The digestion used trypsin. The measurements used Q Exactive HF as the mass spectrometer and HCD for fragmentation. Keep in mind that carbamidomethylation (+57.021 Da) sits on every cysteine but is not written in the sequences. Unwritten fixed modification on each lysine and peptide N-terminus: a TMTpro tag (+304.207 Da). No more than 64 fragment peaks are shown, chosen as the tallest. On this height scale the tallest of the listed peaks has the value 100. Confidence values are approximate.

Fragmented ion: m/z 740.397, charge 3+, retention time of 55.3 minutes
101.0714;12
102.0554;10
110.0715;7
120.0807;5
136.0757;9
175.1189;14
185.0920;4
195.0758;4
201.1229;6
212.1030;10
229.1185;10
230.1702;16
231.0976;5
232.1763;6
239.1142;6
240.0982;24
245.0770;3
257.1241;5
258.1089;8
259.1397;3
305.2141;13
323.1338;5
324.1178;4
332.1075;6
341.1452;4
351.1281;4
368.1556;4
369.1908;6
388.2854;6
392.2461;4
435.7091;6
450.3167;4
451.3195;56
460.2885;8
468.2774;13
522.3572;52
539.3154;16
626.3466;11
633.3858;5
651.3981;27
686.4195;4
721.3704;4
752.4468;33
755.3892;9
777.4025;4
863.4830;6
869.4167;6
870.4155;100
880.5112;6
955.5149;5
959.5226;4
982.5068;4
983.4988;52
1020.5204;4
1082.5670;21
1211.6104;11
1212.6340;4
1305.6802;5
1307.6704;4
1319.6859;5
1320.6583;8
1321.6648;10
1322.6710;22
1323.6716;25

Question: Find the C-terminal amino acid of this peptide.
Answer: That is lysine (K).

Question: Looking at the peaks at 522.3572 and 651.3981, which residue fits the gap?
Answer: The distance between the peaks is 129.0409, which fits the residue mass of glutamate (E), 129.0426.

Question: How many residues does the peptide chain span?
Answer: Number of residues: 14.

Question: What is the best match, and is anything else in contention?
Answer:
* YASEDLVEQQTEAK: 0.99

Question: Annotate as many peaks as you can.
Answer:
- imm Q, 101.0714
- imm E, 102.0554
- imm Y, 136.0757
- int DL-CO, 201.1229
- int DL, 229.1185
- int TE, 231.0976
- int EQ-H2O, 240.0982
- int ED, 245.0770
- int QQ, 257.1241
- int EQ, 258.1089
- cleaved tag, 305.2141
- int SED, 332.1075
- y1, 451.3195
- b1, 468.2774
- y2, 522.3572
- b2, 539.3154
- b3, 626.3466
- y3-H2O, 633.3858
- y3, 651.3981
- y4, 752.4468
- b4, 755.3892
- y5-NH3, 863.4830
- b5, 870.4155
- y5, 880.5112
- b6, 983.4988
- b7, 1082.5670
- b8, 1211.6104
- b9-H2O, 1321.6648

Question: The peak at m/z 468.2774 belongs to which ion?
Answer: m/z 468.2774: b1, the first residue (Y), charge 1+.

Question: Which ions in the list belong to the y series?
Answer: y1, y2, y3, y4 and y5.